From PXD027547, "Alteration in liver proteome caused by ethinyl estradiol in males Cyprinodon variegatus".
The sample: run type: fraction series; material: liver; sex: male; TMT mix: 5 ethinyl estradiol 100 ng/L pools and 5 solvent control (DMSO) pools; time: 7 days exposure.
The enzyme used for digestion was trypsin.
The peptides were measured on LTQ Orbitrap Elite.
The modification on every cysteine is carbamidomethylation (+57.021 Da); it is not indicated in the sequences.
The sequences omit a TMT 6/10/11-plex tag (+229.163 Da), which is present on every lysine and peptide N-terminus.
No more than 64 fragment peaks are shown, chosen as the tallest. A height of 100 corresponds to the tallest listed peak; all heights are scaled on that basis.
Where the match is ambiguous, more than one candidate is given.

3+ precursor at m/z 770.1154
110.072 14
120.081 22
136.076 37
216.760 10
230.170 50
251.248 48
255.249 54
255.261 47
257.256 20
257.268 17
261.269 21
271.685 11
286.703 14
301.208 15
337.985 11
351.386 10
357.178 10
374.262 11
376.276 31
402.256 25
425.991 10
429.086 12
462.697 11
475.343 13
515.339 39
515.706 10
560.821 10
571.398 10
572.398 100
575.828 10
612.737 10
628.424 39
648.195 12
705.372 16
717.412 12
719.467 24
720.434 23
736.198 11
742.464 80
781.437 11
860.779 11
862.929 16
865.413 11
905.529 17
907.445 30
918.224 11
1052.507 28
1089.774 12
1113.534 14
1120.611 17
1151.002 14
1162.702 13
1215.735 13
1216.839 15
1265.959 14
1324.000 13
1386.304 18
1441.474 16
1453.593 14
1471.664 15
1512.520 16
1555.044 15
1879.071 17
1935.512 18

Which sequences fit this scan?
{"ATILNYQSPTTGLFPVK": 0.99}

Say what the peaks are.
| m/z | ion |
|---|---|
| 376.276 | y(1) |
| 475.343 | y(2) |
| 572.398 | y(3) |
| 286.703 | y(3)^2 |
| 719.467 | y(4) |
| 301.208 | b(1) |
| 402.256 | b(2) |
| 515.339 | b(3) |
| 628.424 | b(4) |
| 742.464 | b(5) |
| 905.529 | b(6) |
| 1120.611 | b(8) |
| 374.262 | a(2) |
| 357.178 | internal PTTG |
| 120.081 | immonium F |
| 136.076 | immonium Y |
| 230.170 | tag ion |

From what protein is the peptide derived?
Phosphorylase b kinase regulatory subunit (A0A3Q2C757), residues 23 to 39.

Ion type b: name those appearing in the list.
b1, b2, b3, b4, b5, b6 and b8.

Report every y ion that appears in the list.
y1, y2, y3 and y4.

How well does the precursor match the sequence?
Theory gives m/z 770.1154; the error is then 0.0 ppm.